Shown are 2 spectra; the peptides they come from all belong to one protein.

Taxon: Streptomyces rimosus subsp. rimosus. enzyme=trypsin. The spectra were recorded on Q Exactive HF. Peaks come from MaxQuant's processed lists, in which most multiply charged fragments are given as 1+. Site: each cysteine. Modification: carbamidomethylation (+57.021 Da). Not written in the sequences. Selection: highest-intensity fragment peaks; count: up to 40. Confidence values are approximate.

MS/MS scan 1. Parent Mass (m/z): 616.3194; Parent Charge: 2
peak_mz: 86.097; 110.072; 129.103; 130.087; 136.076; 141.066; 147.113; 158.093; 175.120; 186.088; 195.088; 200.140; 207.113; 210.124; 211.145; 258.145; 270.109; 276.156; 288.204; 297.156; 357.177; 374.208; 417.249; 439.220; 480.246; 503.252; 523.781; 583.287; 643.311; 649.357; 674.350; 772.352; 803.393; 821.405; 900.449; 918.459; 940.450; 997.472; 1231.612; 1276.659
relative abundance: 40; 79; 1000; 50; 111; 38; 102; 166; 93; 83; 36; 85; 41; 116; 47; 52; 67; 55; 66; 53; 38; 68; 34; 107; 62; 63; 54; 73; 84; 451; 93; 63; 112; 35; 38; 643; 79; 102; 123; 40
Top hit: NAKPGDPLYEK
Conf.: 99%
Ion assignments: 86.097 -> Imm-L/I | 129.103 -> y1-H2O | 130.087 -> y1-NH3 | 136.076 -> Imm-Y | 147.113 -> y1 | 158.093 -> a2 | 186.088 -> b2 | 200.140 -> AK internal | 211.145 -> PL internal | 258.145 -> y2-H2O | 270.109 -> PGD internal | 276.156 -> y2 | 297.156 -> b3-NH3 | 374.208 -> PLY internal | 439.220 -> y3 | 480.246 -> PGDPL internal | 503.252 -> PLYE internal | 523.781 -> y9²⁺ | 583.287 -> b6 | 643.311 -> PGDPLY internal | 649.357 -> y5 | 803.393 -> y7-H2O | 821.405 -> y7 | 900.449 -> y8-H2O | 918.459 -> y8

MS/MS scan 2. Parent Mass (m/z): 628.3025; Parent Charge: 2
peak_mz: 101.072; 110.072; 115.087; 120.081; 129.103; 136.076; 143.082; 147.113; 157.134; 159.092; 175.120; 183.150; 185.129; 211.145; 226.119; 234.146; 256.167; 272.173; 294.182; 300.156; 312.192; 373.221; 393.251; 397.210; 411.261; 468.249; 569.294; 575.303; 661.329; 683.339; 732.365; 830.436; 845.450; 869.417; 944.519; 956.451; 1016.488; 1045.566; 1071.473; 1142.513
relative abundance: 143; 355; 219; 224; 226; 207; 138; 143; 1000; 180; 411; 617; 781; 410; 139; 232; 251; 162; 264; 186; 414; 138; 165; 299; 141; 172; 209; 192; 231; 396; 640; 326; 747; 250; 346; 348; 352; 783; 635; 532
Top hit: IADSWNTAYSK
Conf.: 99%
Ion assignments: 129.103 -> y1-H2O | 136.076 -> Imm-Y | 147.113 -> y1 | 157.134 -> a2 | 159.092 -> Imm-W | 185.129 -> b2 | 234.146 -> y2 | 300.156 -> b3 | 397.210 -> y3 | 468.249 -> y4 | 569.294 -> y5 | 683.339 -> y6 | 869.417 -> y7 | 956.451 -> y8 | 1071.473 -> y9 | 1142.513 -> y10

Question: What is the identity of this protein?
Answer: phospholipase C (plcN1, A0ABY3YUT3).

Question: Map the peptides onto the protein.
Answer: NAKPGDPLYEK (266-276), IADSWNTAYSK (559-569).

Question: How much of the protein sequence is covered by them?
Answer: 3% coverage, from 22 of 691 residues.